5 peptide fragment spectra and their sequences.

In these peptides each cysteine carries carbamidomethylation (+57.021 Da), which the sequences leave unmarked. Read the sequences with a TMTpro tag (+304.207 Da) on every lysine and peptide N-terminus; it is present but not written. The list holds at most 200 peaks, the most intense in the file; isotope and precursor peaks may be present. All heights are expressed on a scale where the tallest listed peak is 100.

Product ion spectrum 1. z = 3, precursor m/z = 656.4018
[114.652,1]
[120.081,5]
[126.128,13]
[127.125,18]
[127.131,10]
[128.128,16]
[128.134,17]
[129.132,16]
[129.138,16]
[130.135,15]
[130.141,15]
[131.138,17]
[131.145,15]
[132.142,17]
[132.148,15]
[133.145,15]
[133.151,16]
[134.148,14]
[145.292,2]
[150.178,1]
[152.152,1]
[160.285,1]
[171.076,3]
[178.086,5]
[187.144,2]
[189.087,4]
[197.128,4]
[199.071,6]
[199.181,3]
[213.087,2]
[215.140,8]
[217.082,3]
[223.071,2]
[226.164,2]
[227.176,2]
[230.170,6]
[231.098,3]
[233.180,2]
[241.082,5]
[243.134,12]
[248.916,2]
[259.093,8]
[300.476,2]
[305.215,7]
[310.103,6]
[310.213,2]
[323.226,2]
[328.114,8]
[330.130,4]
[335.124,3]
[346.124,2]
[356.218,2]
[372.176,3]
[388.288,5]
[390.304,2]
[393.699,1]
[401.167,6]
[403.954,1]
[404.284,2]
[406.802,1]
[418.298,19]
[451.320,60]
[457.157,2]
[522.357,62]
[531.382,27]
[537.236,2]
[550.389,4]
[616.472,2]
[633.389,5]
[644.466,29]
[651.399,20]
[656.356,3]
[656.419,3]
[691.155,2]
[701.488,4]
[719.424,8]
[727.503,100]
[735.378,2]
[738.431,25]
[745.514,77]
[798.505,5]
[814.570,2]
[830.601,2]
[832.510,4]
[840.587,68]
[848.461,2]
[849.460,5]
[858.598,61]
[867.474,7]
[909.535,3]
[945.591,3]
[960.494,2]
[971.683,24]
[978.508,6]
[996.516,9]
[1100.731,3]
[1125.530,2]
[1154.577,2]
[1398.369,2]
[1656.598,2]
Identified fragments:
451.320,y1
226.164,y1++
522.357,y2
651.399,y3
738.431,y4
867.474,y5
996.516,y6
418.298,b1
531.382,b2
644.466,b3
745.514,b4
858.598,b5
971.683,b6
1100.731,b7
633.389,y3-H2O
849.460,y5-H2O
978.508,y6-H2O
727.503,b4-H2O
840.587,b5-H2O
390.304,a1
616.472,a3
830.601,a5
187.144,internal-IT-CO
189.087,internal-ES-CO
197.128,internal-IT-H2O
199.071,internal-ES-H2O
199.181,internal-II-CO
215.140,internal-IT
217.082,internal-ES
227.176,internal-II
231.098,internal-EE-CO
241.082,internal-EE-H2O
243.134,internal-IE
259.093,internal-EE
328.114,internal-EES-H2O
346.124,internal-EES
356.218,internal-IIE
372.176,internal-IEE
305.215,cleaved tag
126.128,reporter
127.125,reporter
127.131,reporter
128.128,reporter
128.134,reporter
129.132,reporter
129.138,reporter
130.135,reporter
130.141,reporter
131.138,reporter
131.145,reporter
132.142,reporter
132.148,reporter
133.145,reporter
133.151,reporter
134.148,reporter
Proposed peptide: IIITIIEESEAK [very high]

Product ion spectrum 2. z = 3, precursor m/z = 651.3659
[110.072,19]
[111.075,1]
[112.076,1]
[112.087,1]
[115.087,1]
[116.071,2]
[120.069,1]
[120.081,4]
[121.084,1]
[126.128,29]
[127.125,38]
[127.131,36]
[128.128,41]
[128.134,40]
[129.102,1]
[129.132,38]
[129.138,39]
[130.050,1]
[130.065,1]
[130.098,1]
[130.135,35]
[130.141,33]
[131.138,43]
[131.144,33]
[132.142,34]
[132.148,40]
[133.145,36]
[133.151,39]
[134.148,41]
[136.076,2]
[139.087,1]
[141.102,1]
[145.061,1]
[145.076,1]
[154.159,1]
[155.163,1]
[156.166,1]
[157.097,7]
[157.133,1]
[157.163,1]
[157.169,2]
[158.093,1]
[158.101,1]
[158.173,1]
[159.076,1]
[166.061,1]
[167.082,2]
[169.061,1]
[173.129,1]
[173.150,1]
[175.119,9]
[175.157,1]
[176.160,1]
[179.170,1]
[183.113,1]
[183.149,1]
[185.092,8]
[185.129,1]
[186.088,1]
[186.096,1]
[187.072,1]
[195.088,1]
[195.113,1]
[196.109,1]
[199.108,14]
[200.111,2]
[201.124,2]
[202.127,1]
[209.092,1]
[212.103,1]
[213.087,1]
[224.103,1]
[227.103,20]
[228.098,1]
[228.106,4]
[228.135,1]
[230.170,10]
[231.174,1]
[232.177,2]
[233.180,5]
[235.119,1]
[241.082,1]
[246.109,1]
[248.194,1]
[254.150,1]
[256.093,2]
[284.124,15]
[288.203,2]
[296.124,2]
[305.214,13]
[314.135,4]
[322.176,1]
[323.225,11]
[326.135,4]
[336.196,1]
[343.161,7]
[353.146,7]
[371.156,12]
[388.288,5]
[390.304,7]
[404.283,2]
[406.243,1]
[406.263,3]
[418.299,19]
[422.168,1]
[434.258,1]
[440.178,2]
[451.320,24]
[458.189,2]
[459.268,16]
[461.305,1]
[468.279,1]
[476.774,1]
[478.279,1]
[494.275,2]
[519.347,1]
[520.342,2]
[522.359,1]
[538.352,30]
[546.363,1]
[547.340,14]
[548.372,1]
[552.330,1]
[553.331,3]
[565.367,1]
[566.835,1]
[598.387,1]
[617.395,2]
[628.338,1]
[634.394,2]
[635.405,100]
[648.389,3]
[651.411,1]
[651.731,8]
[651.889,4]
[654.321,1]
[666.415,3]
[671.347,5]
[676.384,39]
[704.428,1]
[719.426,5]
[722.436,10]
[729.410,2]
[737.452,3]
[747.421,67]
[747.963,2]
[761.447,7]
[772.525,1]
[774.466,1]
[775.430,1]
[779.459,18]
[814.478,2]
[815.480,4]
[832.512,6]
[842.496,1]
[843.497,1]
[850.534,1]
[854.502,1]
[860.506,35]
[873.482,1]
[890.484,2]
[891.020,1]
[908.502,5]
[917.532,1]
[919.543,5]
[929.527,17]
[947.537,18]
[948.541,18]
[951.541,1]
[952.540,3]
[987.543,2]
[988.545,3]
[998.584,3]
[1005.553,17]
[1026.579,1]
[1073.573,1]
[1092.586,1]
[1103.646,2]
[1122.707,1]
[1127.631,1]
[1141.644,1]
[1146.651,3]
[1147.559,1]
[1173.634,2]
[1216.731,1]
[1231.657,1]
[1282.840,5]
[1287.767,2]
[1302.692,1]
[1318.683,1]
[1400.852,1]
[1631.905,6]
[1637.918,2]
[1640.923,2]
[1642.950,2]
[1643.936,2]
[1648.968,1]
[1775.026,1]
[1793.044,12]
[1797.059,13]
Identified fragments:
451.320,y1
538.352,y2
635.405,y3
722.436,y4
779.459,y5
908.502,y6
1005.553,y7
1092.586,y8
418.299,b1
547.340,b2
676.384,b3
747.421,b4
860.506,b5
947.537,b6
1173.634,b8
520.342,y2-H2O
617.395,y3-H2O
704.428,y4-H2O
761.447,y5-H2O
890.484,y6-H2O
987.543,y7-H2O
494.275,y7-H2O++
729.410,b4-H2O
842.496,b5-H2O
929.527,b6-H2O
1026.579,b7-H2O
390.304,a1
519.347,a2
648.389,a3
719.426,a4
832.512,a5
919.543,a6
145.061,internal-GS
157.097,internal-SP-CO
157.133,internal-AL-CO
159.076,internal-EG-CO
167.082,internal-SP-H2O
169.061,internal-EG-H2O
173.129,internal-LS-CO
183.113,internal-LS-H2O
185.092,internal-SP
185.129,internal-AL
187.072,internal-EG
199.108,internal-PE-CO
201.124,internal-LS
209.092,internal-PE-H2O
227.103,internal-PE
284.124,internal-PEG
296.124,internal-SPE-H2O
314.135,internal-SPE
371.156,internal-SPEG
305.214,cleaved tag
126.128,reporter
127.125,reporter
127.131,reporter
128.128,reporter
128.134,reporter
129.132,reporter
129.138,reporter
130.135,reporter
130.141,reporter
131.138,reporter
131.144,reporter
132.142,reporter
132.148,reporter
133.145,reporter
133.151,reporter
134.148,reporter
186.096,internal-SP isotope
200.111,internal-PE-CO isotope
202.127,internal-LS isotope
228.106,internal-PE isotope
948.541,b6 isotope
Proposed peptide: IEEALSPEGSPSK [very high]

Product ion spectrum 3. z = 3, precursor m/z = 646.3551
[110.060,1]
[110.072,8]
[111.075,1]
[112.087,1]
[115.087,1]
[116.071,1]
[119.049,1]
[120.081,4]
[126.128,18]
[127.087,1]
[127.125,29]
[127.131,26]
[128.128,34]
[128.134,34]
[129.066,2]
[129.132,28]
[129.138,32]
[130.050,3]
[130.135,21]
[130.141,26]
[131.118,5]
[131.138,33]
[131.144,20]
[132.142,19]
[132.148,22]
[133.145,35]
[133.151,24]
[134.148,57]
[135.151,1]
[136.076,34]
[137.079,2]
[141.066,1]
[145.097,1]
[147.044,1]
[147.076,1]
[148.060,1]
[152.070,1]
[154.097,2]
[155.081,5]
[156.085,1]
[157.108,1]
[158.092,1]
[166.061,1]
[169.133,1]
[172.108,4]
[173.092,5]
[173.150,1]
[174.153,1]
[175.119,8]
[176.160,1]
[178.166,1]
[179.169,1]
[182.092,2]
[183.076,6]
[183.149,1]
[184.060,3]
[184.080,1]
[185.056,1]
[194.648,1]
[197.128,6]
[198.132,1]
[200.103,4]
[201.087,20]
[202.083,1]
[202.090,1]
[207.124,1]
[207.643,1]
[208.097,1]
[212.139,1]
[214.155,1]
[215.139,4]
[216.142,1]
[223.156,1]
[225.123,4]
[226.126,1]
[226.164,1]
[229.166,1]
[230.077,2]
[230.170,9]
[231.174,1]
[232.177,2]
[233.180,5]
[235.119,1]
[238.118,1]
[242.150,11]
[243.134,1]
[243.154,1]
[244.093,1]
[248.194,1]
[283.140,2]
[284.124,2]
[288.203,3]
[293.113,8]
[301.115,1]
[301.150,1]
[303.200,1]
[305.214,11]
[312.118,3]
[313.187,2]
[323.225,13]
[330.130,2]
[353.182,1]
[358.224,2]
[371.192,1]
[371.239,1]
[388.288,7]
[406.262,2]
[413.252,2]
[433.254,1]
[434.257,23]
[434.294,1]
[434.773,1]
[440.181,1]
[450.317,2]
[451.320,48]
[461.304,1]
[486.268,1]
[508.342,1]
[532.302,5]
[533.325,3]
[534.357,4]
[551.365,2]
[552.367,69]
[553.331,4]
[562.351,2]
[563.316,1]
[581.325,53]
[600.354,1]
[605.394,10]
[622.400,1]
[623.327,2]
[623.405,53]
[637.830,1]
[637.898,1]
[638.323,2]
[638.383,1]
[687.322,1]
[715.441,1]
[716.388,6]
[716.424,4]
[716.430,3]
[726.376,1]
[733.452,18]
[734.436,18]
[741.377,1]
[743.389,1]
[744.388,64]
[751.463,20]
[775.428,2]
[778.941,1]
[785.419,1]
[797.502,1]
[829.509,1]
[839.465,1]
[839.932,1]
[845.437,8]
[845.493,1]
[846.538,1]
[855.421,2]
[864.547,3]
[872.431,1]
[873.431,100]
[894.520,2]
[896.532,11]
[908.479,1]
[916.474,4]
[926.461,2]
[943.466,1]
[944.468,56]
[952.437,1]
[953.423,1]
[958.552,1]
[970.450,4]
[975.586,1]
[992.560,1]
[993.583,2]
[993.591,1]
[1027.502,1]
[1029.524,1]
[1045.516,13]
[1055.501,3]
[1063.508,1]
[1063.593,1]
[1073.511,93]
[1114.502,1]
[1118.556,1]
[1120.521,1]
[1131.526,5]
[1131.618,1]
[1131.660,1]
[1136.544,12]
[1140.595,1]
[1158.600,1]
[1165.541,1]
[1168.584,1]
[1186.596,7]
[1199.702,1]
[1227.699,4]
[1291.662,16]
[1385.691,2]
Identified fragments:
451.320,y1
226.164,y1++
552.367,y2
623.405,y3
751.463,y4
864.547,y5
993.583,y6
434.257,b1
581.325,b2
744.388,b3
873.431,b4
944.468,b5
1073.511,b6
1186.596,b7
1385.691,b9
434.294,y1-NH3
534.357,y2-H2O
605.394,y3-H2O
303.200,y3-H2O++
733.452,y4-H2O
734.436,y4-NH3
846.538,y5-H2O
975.586,y6-H2O
563.316,b2-H2O
726.376,b3-H2O
855.421,b4-H2O
926.461,b5-H2O
1055.501,b6-H2O
1168.584,b7-H2O
406.262,a1
553.331,a2
716.388,a3
845.437,a4
916.474,a5
1045.516,a6
1158.600,a7
145.097,internal-AT-CO
155.081,internal-AT-H2O
172.108,internal-QA-CO
173.092,internal-AT
183.076,internal-EA-H2O
200.103,internal-QA
201.087,internal-EA
214.155,internal-IQ-CO
215.139,internal-EI-CO
225.123,internal-EI-H2O
242.150,internal-IQ
243.134,internal-EI
283.140,internal-QAT-H2O
293.113,internal-YE
301.150,internal-QAT
312.118,internal-EAE-H2O
313.187,internal-IQA
330.130,internal-EAE
353.182,internal-EIQ-H2O
371.192,internal-EIQ
440.181,internal-FYE
120.081,immonium F
136.076,immonium Y
305.214,cleaved tag
126.128,reporter
127.125,reporter
127.131,reporter
128.128,reporter
128.134,reporter
129.132,reporter
129.138,reporter
130.135,reporter
130.141,reporter
131.138,reporter
131.144,reporter
132.142,reporter
132.148,reporter
133.145,reporter
133.151,reporter
134.148,reporter
135.151,reporter
137.079,immonium Y isotope
156.085,internal-AT-H2O isotope
184.080,internal-EA-H2O isotope
202.090,internal-EA isotope
216.142,internal-EI-CO isotope
226.126,internal-EI-H2O isotope
243.154,internal-IQ isotope
Proposed peptide: EFYEAEIQATK [very high]

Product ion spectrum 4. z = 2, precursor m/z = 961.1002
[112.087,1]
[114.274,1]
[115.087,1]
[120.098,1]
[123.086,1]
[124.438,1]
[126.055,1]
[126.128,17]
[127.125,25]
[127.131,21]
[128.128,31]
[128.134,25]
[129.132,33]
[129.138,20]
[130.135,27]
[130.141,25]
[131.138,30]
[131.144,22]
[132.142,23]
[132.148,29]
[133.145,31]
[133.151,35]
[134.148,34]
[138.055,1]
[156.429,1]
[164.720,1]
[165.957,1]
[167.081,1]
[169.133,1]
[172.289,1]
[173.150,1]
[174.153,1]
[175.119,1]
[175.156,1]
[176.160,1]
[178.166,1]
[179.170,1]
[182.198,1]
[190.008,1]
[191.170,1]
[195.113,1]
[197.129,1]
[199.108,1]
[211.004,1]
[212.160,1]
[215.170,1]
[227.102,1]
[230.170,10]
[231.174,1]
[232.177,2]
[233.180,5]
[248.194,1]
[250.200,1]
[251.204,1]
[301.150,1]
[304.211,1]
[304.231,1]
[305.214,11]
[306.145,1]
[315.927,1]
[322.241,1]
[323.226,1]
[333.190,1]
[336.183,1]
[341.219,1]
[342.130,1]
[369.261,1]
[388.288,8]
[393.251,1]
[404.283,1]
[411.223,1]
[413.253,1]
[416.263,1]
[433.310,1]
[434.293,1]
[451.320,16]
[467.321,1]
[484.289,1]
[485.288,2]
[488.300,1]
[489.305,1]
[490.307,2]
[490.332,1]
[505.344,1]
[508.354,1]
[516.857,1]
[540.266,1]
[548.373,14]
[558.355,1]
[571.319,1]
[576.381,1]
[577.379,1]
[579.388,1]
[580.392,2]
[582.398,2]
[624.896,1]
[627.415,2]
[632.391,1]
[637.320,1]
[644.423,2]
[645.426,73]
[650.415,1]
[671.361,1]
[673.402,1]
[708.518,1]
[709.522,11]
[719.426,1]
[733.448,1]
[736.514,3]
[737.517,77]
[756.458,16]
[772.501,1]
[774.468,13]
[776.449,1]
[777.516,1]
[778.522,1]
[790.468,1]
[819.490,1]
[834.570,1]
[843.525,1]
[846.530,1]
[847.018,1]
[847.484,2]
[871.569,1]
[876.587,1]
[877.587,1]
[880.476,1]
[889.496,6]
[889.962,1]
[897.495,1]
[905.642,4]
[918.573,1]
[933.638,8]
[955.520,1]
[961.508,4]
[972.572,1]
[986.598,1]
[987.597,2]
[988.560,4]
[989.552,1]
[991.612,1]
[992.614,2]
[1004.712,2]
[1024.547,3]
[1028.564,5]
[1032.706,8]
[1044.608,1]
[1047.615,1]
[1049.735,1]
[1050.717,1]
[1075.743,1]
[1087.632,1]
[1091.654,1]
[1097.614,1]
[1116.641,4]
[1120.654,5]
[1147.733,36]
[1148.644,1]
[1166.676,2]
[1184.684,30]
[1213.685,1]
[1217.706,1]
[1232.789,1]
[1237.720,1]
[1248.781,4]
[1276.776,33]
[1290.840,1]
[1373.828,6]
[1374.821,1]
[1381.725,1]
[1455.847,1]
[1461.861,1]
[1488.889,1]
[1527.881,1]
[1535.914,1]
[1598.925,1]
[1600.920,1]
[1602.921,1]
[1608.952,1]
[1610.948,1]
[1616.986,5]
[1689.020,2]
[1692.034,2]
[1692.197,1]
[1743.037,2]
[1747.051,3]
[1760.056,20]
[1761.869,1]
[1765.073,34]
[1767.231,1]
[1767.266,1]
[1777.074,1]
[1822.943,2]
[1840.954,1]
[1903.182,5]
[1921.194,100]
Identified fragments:
451.320,y1
548.373,y2
645.426,y3
774.468,y4
889.496,y5
988.560,y6
1087.632,y7
1184.684,y8
737.517,b1
834.570,b2
933.638,b3
1032.706,b4
516.857,b4++
1147.733,b5
1276.776,b6
1373.828,b7
433.310,y1-H2O
434.293,y1-NH3
627.415,y3-H2O
756.458,y4-H2O
1166.676,y8-H2O
709.522,a1
905.642,a3
1004.712,a4
1248.781,a6
1921.194,parent
169.133,internal-PV-CO
195.113,internal-PP
197.129,internal-PV
199.108,internal-EP-CO
227.102,internal-EP
342.130,internal-DEP
411.223,internal-PVVD
540.266,internal-PVVDE
637.320,internal-PVVDEP
305.214,cleaved tag
126.128,reporter
127.125,reporter
127.131,reporter
128.128,reporter
128.134,reporter
129.132,reporter
129.138,reporter
130.135,reporter
130.141,reporter
131.138,reporter
131.144,reporter
132.142,reporter
132.148,reporter
133.145,reporter
133.151,reporter
134.148,reporter
1374.821,b7 isotope
Proposed peptide: KPVVDEPPK [very high]

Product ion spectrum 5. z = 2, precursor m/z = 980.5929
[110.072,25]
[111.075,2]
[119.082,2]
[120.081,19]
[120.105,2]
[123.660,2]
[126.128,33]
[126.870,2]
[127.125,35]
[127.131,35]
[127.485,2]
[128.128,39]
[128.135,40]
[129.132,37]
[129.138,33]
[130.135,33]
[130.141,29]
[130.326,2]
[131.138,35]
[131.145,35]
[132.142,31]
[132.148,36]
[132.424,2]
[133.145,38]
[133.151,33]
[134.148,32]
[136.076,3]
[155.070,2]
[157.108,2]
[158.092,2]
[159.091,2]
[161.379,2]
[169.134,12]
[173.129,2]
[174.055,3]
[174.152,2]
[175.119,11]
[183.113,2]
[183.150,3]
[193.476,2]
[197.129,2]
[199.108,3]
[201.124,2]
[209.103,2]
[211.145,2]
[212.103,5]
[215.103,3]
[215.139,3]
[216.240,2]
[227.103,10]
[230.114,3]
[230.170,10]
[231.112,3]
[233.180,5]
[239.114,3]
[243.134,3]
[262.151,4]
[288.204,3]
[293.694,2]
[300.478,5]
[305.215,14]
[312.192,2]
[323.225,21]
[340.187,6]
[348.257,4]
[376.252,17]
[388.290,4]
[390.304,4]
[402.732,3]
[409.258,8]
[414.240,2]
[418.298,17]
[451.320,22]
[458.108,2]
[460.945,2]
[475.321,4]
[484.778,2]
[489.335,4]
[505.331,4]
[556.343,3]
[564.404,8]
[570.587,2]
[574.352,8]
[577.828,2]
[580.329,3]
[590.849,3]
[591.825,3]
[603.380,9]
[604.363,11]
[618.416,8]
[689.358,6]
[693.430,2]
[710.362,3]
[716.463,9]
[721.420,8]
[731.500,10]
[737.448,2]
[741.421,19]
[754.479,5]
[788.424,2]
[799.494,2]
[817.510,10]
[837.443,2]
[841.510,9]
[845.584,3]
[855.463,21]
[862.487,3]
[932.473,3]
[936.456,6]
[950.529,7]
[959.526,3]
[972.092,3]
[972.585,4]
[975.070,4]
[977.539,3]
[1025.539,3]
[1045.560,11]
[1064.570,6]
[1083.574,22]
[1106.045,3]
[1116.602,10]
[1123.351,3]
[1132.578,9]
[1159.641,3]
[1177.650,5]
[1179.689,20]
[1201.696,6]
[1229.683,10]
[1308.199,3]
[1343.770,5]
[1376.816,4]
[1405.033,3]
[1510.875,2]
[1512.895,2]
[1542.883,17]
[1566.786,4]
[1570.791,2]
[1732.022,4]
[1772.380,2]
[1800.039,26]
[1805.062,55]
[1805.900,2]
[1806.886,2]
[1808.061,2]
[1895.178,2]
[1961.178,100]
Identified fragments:
175.119,y1
288.204,y2
689.358,y6
788.424,y7
1116.602,y10
1229.683,y11
1542.883,y14
418.298,b1
505.331,b2
618.416,b3
731.500,b4
157.108,y1-H2O
158.092,y1-NH3
390.304,a1
305.215,cleaved tag
126.128,reporter
127.125,reporter
127.131,reporter
128.128,reporter
128.135,reporter
129.132,reporter
129.138,reporter
130.135,reporter
130.141,reporter
131.138,reporter
131.145,reporter
132.142,reporter
132.148,reporter
133.145,reporter
133.151,reporter
134.148,reporter
Proposed peptide: LSLLLSQLVGSQEIR [high]

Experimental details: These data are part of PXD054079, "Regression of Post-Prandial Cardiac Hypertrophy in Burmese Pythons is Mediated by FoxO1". Sample from Python bivittatus. The digestion used trypsin. Source instrument: Q Exactive HF-X. Multiply charged fragments may be listed at their singly charged m/z, since the data were charge-deconvoluted.